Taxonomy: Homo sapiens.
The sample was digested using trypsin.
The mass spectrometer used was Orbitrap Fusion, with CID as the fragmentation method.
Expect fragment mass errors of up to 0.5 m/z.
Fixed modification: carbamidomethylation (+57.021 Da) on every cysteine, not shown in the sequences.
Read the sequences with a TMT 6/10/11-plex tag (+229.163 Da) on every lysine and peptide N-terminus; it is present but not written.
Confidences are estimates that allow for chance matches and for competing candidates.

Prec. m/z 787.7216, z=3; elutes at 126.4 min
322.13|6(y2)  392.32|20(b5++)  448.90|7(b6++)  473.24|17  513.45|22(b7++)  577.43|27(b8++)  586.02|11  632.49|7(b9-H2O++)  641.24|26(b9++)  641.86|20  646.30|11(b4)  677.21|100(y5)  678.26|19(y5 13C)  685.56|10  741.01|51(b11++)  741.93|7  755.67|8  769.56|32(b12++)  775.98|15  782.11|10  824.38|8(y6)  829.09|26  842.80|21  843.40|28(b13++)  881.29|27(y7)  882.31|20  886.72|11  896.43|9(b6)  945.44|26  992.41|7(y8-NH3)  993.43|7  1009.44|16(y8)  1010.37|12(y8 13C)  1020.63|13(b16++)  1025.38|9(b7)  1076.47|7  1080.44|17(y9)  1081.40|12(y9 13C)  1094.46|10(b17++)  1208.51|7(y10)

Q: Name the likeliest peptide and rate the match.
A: GVMEHLEQQAQGFPEEFR
ID confidence: 0.99

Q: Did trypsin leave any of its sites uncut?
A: No missed cleavages.

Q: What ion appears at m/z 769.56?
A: You are looking at b12++ at m/z 769.56, which corresponds to the first 12 residues (GVMEHLEQQAQG), charge 2+.

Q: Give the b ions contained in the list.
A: b4, b5, b6, b7, b8, b9, b11, b12, b13, b16 and b17.

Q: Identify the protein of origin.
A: Spectrin beta chain, erythrocytic (SPTB, P11277), residues 797 to 814.